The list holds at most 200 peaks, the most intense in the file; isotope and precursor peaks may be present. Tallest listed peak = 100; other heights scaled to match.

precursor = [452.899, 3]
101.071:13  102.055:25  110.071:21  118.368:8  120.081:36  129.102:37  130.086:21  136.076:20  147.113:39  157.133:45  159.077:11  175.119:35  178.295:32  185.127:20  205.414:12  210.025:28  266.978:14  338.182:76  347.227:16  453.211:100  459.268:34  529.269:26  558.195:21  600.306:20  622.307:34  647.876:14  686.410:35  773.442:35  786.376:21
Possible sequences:
1. LADM[Oxidation]HSPEISLK (98%)
Calculated mass: 1355.6755 Da; Explained intensity: 42%; Source protein: Nuclear pore complex protein Nup155 (nup155.L, Q7ZWL0); Protein's organism: Xenopus laevis; Measured neutral mass: 1355.675 Da; Residues whose order the peaks leave open: M4-H5, P7-I9, S10-L11
Explained peaks:
157.13  a2
147.11  y1
129.10  y1-H2O
686.41  y6
773.44  y7
622.31  y11++
529.27  y9++
102.06  imm. E
110.07  imm. H
130.09  y1-NH3
185.13  b2
347.23  y3

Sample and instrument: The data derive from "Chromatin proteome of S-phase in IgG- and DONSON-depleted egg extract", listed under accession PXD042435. organism=Xenopus laevis. Sample details: material: egg extract replicating chromatin; fraction: band 05. The peptides come from proteins digested with trypsin. Tandem mass spectra were obtained on Orbitrap Fusion Lumos.